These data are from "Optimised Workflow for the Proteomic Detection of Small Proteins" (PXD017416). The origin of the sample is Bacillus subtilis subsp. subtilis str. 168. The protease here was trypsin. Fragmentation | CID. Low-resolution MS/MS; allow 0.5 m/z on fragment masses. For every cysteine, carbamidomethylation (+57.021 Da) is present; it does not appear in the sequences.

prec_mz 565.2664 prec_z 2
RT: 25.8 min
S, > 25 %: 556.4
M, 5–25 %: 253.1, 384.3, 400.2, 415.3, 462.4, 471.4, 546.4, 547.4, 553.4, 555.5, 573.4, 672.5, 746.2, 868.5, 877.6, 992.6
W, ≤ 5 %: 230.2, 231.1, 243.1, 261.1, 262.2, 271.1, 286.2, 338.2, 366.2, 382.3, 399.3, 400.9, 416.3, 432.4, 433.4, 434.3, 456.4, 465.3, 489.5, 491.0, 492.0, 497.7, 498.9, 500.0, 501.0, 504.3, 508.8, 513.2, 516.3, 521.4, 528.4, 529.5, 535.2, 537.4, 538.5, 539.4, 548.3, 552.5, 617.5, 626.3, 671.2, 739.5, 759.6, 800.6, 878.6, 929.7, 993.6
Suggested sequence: HDMELLESR - confident, 99%
Modified residues: none
Molecular formula: C46H76N14O17S
Bond coverage: 7 of 8
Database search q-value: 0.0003
Protein: Asparagine--tRNA ligase (asnS, P39772)
Residues: 362-370
Taxon: Bacillus subtilis
Ions assigned: {"262.2": "y2", "504.3": "y4", "617.5": "y5", "746.2": "y6", "877.6": "y7", "992.6": "y8", "253.1": "b2", "384.3": "b3", "513.2": "b4", "626.3": "b5", "739.5": "b6", "868.5": "b7", "366.2": "b3-H2O", "556.4": "p-H2O²⁺", "878.6": "y7 13C", "993.6": "y8 13C"}